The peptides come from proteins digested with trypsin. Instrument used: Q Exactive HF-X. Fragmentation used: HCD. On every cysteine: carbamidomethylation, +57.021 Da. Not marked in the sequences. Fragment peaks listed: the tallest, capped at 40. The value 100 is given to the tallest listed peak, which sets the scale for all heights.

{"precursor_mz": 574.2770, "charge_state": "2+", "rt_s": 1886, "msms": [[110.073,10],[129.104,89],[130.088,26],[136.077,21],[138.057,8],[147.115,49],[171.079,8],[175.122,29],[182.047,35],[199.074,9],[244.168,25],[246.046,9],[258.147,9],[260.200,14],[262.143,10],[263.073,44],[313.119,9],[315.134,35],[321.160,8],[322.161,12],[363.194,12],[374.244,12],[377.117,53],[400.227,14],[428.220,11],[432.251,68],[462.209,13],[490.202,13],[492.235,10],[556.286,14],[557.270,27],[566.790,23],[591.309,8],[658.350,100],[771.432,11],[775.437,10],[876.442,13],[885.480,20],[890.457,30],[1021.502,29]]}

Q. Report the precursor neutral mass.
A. With 1.00728 as the proton mass, (m/z − 1.00728) × 2 = 1146.539 Da.

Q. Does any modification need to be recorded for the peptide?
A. Yes - oxidation on M2.

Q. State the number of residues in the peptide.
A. Peptide length = 10 residues.

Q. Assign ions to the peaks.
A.
129.104	y1-H2O
130.088	y1-NH3
147.115	y1
199.074	b2-CH4SO
263.073	b2
313.119	b3-CH4SO
377.117	b3
432.251	y4
462.209	a4
490.202	b4
658.350	y6
771.432	y7
885.480	y8

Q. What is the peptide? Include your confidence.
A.
1. DM(ox)NLPEPSTK | 99%

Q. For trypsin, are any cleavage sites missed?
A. None.

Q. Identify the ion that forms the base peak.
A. The peak at m/z 658.350 is y6: the last 6 residues (PEPSTK), charge 1+.

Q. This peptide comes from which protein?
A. VOC family protein (CKN69_10730, A0A2R8A185, Carnobacterium divergens), residues 58 to 67.